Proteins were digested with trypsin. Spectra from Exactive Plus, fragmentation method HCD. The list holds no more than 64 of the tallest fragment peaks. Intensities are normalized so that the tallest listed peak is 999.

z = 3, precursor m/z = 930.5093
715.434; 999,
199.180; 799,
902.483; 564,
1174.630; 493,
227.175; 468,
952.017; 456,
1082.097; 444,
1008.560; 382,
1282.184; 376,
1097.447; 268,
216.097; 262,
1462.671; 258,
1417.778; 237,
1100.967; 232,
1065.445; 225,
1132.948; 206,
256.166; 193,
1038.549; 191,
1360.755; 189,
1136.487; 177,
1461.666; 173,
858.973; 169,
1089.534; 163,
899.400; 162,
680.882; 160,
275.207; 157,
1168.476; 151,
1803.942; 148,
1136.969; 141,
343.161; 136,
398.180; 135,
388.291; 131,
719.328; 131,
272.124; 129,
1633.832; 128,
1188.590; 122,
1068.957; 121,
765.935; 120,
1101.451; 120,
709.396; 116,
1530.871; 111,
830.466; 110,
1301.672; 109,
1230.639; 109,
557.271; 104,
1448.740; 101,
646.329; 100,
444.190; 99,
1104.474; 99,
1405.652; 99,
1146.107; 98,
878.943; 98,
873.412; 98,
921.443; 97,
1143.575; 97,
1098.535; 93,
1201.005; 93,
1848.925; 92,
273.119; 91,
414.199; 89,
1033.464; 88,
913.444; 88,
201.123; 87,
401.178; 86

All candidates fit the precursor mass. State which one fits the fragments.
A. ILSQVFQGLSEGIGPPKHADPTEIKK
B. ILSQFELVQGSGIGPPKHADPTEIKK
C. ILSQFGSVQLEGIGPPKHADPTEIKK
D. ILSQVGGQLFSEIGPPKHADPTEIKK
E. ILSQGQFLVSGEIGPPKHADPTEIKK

E, namely ILSQGQFLVSGEIGPPKHADPTEIKK.

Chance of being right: 0.99
Peak labels:
275.207: y2
388.291: y3
715.434: y6
830.466: y7
1038.549: y9
1360.755: y12
680.882: y12++
1417.778: y13
709.396: y13++
1530.871: y14
765.935: y14++
858.973: y16++
1803.942: y17
902.483: y17++
952.017: y18++
1008.560: y19++
1082.097: y20++
1146.107: y21++
1174.630: y22++
1282.184: y24++
227.175: b2
199.180: a2
201.123: int(LS)
216.097: int(SQ)
273.119: int(SQG)
401.178: int(SQGQ)
646.329: int(PPKHAD)